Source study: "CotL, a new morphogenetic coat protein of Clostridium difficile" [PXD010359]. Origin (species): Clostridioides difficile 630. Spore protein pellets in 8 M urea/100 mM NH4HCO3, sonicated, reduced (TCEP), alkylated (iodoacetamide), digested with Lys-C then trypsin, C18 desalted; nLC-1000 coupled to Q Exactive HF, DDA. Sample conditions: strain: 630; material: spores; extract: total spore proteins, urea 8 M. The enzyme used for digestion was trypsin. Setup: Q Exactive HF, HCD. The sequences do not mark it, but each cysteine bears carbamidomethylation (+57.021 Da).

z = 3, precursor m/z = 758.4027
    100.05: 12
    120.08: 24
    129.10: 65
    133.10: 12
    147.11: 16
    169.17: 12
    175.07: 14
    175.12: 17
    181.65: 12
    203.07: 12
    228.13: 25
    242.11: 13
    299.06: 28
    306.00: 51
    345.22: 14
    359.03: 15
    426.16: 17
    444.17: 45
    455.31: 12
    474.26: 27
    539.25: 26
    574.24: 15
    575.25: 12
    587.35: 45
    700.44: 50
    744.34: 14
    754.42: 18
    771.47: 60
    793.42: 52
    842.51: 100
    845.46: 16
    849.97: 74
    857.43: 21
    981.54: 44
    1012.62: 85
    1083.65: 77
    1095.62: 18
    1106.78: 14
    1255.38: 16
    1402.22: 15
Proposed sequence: SDGTTILGSDDKAGIAAILEGLR
Reliability: very high
Other candidates: none found
PTMs: none | Molecular formula: C96H165N27O36 | Calculated monoisotopic mass: 2272.1911 Da | Error: -2.1 ppm | Cleavages seen: 12 of 22 | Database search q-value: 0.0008 | Source protein: Peptidase T, M20B family (CD630_35210, Q181C0) | Residues: 99-121 | Observed mass: 2272.186 Da | Order not shown by the fragments: S1-D2, G3-I6, G8-K12, G14-I15, G21-L22
Labelled peaks: 175.12 (y1) | 345.22 (y3) | 474.26 (y4) | 587.35 (y5) | 700.44 (y6) | 771.47 (y7) | 842.51 (y8) | 1012.62 (y10) | 1083.65 (y11) | 793.42 (y16++) | 849.97 (y17++) | 203.07 (b2) | 444.17 (b5-H2O) | 175.07 (a2)